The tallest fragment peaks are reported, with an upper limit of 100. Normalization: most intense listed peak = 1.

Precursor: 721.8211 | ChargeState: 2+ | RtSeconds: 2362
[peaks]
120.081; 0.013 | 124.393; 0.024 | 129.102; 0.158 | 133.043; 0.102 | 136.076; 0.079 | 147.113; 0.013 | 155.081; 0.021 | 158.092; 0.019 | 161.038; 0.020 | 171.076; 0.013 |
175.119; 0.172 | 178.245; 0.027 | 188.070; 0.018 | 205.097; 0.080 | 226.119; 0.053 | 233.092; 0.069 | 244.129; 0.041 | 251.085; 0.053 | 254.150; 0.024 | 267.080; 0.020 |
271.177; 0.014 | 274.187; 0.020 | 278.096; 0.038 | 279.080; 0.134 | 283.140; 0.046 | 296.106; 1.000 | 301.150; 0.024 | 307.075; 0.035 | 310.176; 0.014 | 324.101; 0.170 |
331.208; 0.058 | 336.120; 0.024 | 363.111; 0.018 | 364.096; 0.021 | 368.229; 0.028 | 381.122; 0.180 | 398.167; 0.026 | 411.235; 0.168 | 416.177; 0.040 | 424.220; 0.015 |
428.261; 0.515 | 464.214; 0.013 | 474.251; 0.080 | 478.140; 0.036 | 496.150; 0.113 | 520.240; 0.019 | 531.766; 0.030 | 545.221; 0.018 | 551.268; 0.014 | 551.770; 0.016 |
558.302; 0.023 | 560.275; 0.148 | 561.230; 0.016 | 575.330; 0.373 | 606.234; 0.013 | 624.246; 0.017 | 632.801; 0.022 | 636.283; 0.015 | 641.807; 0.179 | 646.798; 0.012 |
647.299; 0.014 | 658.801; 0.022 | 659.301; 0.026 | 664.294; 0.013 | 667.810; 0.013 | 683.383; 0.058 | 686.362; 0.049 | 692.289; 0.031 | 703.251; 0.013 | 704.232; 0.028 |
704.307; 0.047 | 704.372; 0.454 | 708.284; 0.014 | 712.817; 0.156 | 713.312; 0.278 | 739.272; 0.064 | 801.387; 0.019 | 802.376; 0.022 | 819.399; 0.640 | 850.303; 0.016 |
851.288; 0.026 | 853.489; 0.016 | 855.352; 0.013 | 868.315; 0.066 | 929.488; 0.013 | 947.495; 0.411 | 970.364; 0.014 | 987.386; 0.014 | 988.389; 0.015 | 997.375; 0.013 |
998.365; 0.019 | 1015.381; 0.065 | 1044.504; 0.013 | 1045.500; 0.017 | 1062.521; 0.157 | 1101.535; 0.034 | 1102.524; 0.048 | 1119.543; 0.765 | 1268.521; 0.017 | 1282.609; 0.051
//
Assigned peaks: 175.119 = y1 +R, 274.187 = y2 +V, 331.208 = y3 +G, 428.261 = y4 +P, 575.330 = y5 +F, 704.372 = y6 +E, 819.399 = y7 +D, 947.495 = y8 +K, 474.251 = y8²⁺, 1062.521 = y9 +D, 531.766 = y9²⁺, 1119.543 = y10 +G, 560.275 = y10²⁺, 1282.609 = y11 +Y, 641.807 = y11²⁺, 324.101 = b2 +C[Carbamidomethyl]Y, 381.122 = b3 +G, 496.150 = b4 +D, 624.246 = b5 +K, 739.272 = b6 +D, 868.315 = b7 +E, 1015.381 = b8 +F, 1268.521 = b11 +PGV, 158.092 = y1-NH3, 411.235 = y4-NH3, 558.302 = y5-NH3, 686.362 = y6-H2O, 801.387 = y7-H2O, 802.376 = y7-NH3, 929.488 = y8-H2O, 1044.504 = y9-H2O, 1045.500 = y9-NH3, 1101.535 = y10-H2O, 1102.524 = y10-NH3, 551.268 = y10-H2O²⁺, 632.801 = y11-H2O²⁺, 363.111 = b3-H2O, 478.140 = b4-H2O, 606.234 = b5-H2O, 850.303 = b7-H2O, 851.288 = b7-NH3, 997.375 = b8-H2O, 998.365 = b8-NH3, 133.043 = a1, 296.106 = a2, 987.386 = a8, 712.817 = precursor-H2O²⁺, 713.312 = precursor-NH3²⁺, 155.081 = internal PG, 244.129 = internal DK, 254.150 = internal PGV, 301.150 = internal GDK, 336.120 = internal YGD, 416.177 = internal GDKD, 464.214 = internal YGDK, 520.240 = internal KDEF, 120.081 = Imm-F, 136.076 = Imm-Y, 551.770 = y10-H2O²⁺ isotope, 988.389 = a8 isotope
Peptide matches:
1) C[Carbamidomethyl]YGDKDEFPGVR - 0.99
Chemical formula: C62H91N17O21S
Calculated mass: 1441.6296 Da
Precursor mass error: -1.4 ppm
Matched intensity: 85%
Source protein: Aggrecan core protein (ACAN, P16112)
Protein positions: 220-231
Organism: Homo sapiens
Precursor neutral mass: 1441.628 Da
Residues the ladder does not order: none

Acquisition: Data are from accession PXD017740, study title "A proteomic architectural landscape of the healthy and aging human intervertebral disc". This sample is of Homo sapiens origin. Recorded for this sample: material: intervertebral disc; extract: 4M guanidine hydrochloride extract, tryptic peptides; fraction: high pH reversed-phase fraction 2. The protease used was trypsin. Mass spectrometer: Orbitrap Fusion Lumos. Fragmentation method: HCD.